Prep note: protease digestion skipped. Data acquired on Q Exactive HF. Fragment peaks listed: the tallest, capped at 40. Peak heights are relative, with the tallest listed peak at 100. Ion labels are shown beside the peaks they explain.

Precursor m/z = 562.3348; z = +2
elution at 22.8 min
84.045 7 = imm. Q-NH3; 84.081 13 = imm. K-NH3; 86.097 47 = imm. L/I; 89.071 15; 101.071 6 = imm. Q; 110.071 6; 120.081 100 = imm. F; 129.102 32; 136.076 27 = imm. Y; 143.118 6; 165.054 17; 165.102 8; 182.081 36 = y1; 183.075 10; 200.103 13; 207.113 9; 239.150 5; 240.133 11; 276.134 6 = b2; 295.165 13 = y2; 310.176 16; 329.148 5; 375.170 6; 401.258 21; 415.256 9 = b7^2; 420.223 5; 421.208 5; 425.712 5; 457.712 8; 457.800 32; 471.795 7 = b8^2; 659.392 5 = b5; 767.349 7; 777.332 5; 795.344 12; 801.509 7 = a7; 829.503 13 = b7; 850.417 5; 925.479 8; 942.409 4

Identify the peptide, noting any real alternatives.
FQRKVGILY
Probability: 0.99

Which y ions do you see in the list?
y1 and y2.

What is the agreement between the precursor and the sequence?
The computed m/z is 562.3348; the error is therefore +0.1 ppm.